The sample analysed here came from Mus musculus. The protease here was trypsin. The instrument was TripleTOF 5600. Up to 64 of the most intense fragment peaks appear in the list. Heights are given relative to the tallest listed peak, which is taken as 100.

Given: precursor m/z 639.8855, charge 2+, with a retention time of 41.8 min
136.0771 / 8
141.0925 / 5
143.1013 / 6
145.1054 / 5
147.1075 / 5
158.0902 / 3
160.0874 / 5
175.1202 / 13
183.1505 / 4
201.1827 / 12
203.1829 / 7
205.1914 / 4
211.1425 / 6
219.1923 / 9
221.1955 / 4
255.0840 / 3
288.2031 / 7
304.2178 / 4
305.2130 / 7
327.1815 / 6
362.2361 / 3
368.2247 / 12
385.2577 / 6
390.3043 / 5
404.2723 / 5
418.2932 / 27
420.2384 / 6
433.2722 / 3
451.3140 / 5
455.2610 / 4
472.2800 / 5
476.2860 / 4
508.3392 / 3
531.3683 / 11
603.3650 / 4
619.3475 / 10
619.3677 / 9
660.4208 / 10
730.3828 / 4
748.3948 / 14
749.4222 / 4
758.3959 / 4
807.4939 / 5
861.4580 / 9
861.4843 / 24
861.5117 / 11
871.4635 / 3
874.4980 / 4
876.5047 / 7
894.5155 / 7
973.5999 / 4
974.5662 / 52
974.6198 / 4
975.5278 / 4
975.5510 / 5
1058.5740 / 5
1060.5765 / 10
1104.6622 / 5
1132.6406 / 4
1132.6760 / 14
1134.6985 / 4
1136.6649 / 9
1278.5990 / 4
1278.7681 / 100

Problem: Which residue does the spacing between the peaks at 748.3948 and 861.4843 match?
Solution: A residue mass of 113.0841, that of leucine or isoleucine (L/I), matches the observed gap of 113.0895.

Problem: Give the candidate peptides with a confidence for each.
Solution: (+304.21)-LIEFSPLR
Assignment confidence: 99%
Other candidates: n/a

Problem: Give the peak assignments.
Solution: 1278.77 = parent, 418.29 = b(1), 861.48 = y(7), 748.39 = y(6), 175.12 = y(1), 368.22 = y(3)-NH3, 660.42 = b(3), 619.35 = y(5), 288.20 = y(2), 305.21 = intact tag, 894.52 = b(5), 876.50 = b(5)-H2O, 385.26 = y(3), 807.49 = b(4), 1104.66 = b(7), 472.28 = y(4), 390.30 = a(1), 455.26 = y(4)-NH3, 730.38 = y(6)-H2O, 158.09 = y(1)-NH3

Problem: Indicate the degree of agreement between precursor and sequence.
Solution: theoretical_mz=639.8898; error=-6.7 ppm.

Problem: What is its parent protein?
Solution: N-acetylgalactosamine kinase (Galk2, Q68FH4), residues 204 to 211.

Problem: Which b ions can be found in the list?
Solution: b1, b3, b4, b5 and b7.